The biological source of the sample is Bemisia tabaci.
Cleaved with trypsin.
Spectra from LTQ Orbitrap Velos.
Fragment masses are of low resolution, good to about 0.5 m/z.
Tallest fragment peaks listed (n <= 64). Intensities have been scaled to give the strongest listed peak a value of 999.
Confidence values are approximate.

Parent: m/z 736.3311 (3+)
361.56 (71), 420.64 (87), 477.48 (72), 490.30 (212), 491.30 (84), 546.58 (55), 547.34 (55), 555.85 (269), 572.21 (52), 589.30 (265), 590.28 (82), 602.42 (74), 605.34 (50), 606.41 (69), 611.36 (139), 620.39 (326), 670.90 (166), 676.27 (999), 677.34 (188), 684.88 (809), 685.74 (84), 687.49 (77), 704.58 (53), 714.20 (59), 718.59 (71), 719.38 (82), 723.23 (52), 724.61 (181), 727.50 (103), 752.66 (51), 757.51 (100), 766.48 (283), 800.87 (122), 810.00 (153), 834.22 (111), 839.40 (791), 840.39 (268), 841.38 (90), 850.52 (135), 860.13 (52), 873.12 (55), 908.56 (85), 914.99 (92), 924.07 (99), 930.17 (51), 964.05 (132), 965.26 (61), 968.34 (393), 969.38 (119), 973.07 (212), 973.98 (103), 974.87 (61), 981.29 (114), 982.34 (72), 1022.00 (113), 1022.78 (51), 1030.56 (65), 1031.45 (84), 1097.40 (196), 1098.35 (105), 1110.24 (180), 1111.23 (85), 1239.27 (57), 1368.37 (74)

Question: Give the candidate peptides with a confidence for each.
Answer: FDEGRNDFEEEYSVETIK
Confidence: near certain

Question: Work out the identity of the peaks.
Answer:
- y4, 490.30
- b9-H2O²⁺, 546.58
- b9²⁺, 555.85
- y5-NH3, 572.21
- y5, 589.30
- y5 isotope, 590.28
- b10-H2O²⁺, 611.36
- b10²⁺, 620.39
- y6, 676.27
- y6 isotope, 677.34
- b11²⁺, 684.88
- b12²⁺, 766.48
- b13-H2O²⁺, 800.87
- b13²⁺, 810.00
- b7, 834.22
- y7, 839.40
- y7 isotope, 840.39
- y15²⁺, 908.56
- b15-H2O²⁺, 914.99
- b15²⁺, 924.07
- y16-H2O²⁺, 964.05
- y8, 968.34
- y8 isotope, 969.38
- y16²⁺, 973.07
- b8, 981.29
- b8 isotope, 982.34
- b17-H2O²⁺ or y17-NH3²⁺, 1022.00
- y17²⁺, 1030.56
- y9, 1097.40
- y9 isotope, 1098.35
- b9, 1110.24
- b9 isotope, 1111.23
- b10, 1239.27
- b11, 1368.37

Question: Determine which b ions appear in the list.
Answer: b7, b8, b9, b10, b11, b12, b13 and b15.